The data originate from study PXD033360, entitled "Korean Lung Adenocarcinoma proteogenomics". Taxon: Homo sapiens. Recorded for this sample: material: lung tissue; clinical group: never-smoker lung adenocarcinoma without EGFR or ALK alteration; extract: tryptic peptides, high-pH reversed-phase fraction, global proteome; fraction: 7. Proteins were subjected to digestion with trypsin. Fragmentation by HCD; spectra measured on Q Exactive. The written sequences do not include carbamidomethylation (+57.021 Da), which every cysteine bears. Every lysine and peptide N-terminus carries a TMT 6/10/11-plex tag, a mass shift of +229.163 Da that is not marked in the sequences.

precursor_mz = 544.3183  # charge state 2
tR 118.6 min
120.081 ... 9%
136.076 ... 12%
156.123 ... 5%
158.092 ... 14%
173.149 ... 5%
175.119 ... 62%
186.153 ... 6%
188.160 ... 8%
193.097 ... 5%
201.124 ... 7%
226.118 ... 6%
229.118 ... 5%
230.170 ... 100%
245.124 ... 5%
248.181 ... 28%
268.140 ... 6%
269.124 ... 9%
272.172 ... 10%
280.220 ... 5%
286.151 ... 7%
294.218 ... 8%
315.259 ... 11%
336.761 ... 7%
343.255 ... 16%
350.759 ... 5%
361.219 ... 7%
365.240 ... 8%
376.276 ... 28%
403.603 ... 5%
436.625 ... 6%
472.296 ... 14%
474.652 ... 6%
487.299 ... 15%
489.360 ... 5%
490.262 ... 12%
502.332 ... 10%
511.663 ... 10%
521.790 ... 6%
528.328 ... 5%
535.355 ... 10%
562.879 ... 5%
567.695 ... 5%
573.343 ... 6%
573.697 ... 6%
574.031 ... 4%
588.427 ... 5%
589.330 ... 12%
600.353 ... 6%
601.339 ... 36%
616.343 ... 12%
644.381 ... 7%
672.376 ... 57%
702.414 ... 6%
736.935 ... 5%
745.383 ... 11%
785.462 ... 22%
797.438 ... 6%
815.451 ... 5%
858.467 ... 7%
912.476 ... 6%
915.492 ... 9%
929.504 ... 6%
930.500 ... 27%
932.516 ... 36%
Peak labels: 158.09: y1-NH3, 175.12: y1, 230.17: tag ion, 286.15: y2-NH3, 315.26: a1, 343.26: b1, 472.30: b2, 487.30: y4, 573.34: a3, 601.34: b3, 616.34: y5, 644.38: a4, 672.38: b4, 745.38: y6, 785.46: b5
Suggested sequence: LEEALQR
Assignment confidence: 99%
Other possibilities: nothing close
PTMs: only the fixed ones
Calculated monoisotopic mass: 1086.6236 Da
Matched intensity: 48%
Backbone bonds with an ion: 6 of 6
Stretches of unproven order: none